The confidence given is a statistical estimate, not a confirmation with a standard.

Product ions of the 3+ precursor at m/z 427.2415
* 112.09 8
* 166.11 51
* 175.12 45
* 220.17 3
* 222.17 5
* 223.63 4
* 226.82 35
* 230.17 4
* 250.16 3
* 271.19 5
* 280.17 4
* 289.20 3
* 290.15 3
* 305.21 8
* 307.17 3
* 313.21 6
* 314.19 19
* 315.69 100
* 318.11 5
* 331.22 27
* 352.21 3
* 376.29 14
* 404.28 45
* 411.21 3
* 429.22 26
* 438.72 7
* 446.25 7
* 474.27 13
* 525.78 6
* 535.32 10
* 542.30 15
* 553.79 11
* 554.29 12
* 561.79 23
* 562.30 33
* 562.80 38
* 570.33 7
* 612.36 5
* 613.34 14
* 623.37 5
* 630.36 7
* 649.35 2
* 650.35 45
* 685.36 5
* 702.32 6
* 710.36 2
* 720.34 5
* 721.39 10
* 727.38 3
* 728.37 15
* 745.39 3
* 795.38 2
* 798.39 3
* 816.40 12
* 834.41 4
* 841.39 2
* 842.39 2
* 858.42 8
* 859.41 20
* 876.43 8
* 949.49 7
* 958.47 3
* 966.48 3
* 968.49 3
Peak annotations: 175.12 is y1 +R; 331.22 is y2 +R; 166.11 is y2²⁺; 446.25 is y3 +D; 223.63 is y3²⁺; 280.17 is y4²⁺ +I; 630.36 is y5 +A; 315.69 is y5²⁺; 745.39 is y6 +D; 876.43 is y7 +M; 438.72 is y7²⁺; 404.28 is b1 +[TMTpro]-V; 535.32 is b2 +M; 650.35 is b3 +D; 949.49 is b6 +AID; 313.21 is y2-H2O; 314.19 is y2-NH3; 429.22 is y3-NH3; 542.30 is y4-NH3; 612.36 is y5-H2O; 613.34 is y5-NH3; 307.17 is y5-NH3²⁺; 727.38 is y6-H2O; 728.37 is y6-NH3; 858.42 is y7-H2O; 859.41 is y7-NH3; 376.29 is a1; 318.11 is internal MDA; 112.09 is immonium R-NH3; 305.21 is intact tag
Top hit: [TMTpro]-VMDAIDRR, 0.99
Modifications: a TMTpro tag on the N-terminus; Precursor error: -1.0 ppm; Explained intensity: 66%; Bonds covered: 7 of 7

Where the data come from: The digesting enzyme was trypsin. Analysis was carried out on Orbitrap Fusion Lumos.